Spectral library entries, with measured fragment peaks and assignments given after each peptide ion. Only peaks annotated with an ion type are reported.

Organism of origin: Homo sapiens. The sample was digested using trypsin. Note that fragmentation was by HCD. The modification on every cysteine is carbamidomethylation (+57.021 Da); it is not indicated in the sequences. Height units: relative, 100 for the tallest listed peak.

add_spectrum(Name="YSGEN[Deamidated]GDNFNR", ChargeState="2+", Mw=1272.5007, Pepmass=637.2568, productMz=[136.076,145.060,159.076,175.119,187.071,223.107,233.092,251.102,274.104,289.161,290.113,308.124,436.229,550.273,665.300,722.321,820.321,837.347,948.380,966.389,1006.384,1023.411,1092.436,1093.424,1110.443], rel=[100,6,3,20,7,39,8,11,6,5,14,3,8,30,8,48,6,45,4,9,4,35,6,7,39], assignment=["imm. Y","internal SG","internal GE-CO","y(1)","internal GE","a(2)","b(2)-H2O","b(2)","internal SGE","y(2)","b(3)-H2O","b(3)","y(3)","y(4)","y(5)","y(6)","y(7)-NH3","y(7)","y(8)-H2O","y(8)","y(9)-NH3","y(9)","y(10)-H2O","y(10)-NH3","y(10)"])
Estimated probability: 0.99